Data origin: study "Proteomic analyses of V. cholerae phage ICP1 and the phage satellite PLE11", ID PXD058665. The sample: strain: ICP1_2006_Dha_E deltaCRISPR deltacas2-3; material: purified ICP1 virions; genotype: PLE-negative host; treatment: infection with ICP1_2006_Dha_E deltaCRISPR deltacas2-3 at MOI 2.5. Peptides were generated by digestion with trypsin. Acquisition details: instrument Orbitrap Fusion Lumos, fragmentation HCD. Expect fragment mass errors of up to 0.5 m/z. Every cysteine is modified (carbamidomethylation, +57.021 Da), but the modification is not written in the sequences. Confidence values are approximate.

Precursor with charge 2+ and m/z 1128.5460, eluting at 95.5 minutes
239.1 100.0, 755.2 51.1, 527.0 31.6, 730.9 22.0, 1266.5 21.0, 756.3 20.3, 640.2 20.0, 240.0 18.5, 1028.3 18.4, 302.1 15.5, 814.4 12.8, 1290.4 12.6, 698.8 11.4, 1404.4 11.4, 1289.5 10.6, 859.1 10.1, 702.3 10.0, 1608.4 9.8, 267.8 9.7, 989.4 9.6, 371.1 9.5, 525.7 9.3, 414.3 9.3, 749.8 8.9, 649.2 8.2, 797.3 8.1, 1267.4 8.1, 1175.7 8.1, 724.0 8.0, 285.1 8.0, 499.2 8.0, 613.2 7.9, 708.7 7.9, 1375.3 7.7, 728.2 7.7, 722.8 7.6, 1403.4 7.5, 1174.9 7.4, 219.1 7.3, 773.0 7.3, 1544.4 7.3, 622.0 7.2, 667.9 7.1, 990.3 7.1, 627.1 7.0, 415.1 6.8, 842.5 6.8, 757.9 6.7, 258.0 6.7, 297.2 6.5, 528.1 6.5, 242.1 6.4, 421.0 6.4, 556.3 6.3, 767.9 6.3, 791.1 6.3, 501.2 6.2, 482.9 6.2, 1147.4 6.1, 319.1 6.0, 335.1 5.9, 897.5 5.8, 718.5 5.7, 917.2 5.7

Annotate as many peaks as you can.
b2 (285.1), a4 (499.2), b4 (527.0), b4 isotope (528.1), b5 (640.2), y6 (649.2), b12++ (702.3), b13++ (730.9), b6 (755.2), b6 isotope (756.3), a7 (814.4), b7 (842.5), b8 (989.4), b8 isotope (990.3), b9-H2O (1028.3), a10 (1147.4), y12 (1267.4), b11 (1289.5), b12 (1403.4)

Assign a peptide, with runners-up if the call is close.
RQEIIDSM[Oxidation]GENNGFTSMVVL
Confidence in the match: 99%
Could also be: -